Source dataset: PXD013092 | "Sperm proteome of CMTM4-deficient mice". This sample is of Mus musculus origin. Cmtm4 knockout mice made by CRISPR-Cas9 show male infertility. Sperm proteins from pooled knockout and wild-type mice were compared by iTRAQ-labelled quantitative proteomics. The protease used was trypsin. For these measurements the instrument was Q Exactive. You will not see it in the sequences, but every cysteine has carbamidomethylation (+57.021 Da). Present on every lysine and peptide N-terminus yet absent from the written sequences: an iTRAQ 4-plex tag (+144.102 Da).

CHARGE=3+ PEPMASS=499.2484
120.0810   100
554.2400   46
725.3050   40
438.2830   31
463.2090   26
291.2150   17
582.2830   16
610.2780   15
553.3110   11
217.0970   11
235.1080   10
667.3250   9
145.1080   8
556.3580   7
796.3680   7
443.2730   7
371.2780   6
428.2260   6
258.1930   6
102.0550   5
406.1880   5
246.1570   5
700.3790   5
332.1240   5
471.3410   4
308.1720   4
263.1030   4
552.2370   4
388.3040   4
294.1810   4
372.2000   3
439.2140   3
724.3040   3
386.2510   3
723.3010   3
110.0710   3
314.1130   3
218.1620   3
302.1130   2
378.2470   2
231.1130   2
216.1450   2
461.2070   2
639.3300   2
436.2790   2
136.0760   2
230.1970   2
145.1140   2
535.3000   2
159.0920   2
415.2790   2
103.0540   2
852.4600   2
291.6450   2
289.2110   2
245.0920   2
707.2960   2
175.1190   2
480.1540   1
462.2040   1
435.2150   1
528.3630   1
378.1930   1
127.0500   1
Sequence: YMDIEFDFK
P(correct): 0.99
Close rivals: n/a
PTMs: only the fixed ones; Calculated monoisotopic mass: 1494.7308 Da; Error: -5.0 ppm; Matched intensity: 54%; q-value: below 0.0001
Assignments:
y1 291.2150
y2 438.2830
y3 553.3110
y4 700.3790
b1 308.1720
b2 439.2140
b3 554.2400
b4 667.3250
b5 796.3680
y3-H2O 535.3000
a4 639.3300
internal FD-CO 235.1080
internal FD 263.1030
immonium E 102.0550
immonium F 120.0810
immonium Y 136.0760
cleaved tag 145.1080